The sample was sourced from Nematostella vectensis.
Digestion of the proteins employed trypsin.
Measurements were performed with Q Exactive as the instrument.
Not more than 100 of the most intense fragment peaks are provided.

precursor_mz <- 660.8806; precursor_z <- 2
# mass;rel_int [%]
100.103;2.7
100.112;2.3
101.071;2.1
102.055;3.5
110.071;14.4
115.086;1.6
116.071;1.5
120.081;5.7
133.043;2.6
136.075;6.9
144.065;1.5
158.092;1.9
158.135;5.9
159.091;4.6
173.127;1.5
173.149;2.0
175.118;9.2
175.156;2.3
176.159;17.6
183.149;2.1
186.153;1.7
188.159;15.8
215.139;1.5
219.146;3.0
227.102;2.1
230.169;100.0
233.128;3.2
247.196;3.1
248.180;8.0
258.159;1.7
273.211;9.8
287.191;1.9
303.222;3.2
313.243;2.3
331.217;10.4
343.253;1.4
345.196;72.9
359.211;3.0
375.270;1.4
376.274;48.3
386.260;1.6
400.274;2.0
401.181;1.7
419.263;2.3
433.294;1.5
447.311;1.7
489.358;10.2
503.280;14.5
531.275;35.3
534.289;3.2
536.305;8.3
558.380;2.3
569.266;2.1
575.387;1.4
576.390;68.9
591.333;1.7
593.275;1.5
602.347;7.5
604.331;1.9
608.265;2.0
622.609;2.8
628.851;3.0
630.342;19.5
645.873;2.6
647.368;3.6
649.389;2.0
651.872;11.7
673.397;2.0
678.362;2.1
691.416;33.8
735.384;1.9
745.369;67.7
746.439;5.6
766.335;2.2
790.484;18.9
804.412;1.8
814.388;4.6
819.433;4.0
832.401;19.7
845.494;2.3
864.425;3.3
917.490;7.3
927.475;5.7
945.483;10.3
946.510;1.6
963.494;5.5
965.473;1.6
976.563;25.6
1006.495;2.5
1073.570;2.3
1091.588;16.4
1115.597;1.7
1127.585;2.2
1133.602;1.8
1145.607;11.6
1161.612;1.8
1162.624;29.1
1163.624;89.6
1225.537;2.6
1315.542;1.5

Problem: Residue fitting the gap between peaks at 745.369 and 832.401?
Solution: Between the peaks lies a gap of 87.032, matching serine (S), for which the residue mass is 87.032.

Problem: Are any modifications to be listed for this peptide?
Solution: Yes, this peptide has a TMT 6/10/11-plex tag on the N-terminus and a TMT 6/10/11-plex tag on K7.

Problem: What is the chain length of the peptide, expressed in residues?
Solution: Residues: 7.

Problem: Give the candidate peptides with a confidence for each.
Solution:
1) [+229.1629]-DWVDSLK[+229.1629], 99%

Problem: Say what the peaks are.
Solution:
ion	m/z
y1	376.27
y2	489.36
y3	576.39
y4	691.42
y5	790.48
y6	976.56
b1	345.20
b2	531.28
b3	630.34
b4	745.37
b5	832.40
b6	945.48
y3-H2O	558.38
b5-H2O	814.39
b6-H2O	927.48
a2	503.28
a3	602.35
a6	917.49
precursor-H2O 2+	651.87
int WVD	401.18
imm(W)	159.09
cleaved tag	230.17

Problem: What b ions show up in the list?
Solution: b1, b2, b3, b4, b5 and b6.

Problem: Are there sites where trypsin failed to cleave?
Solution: None.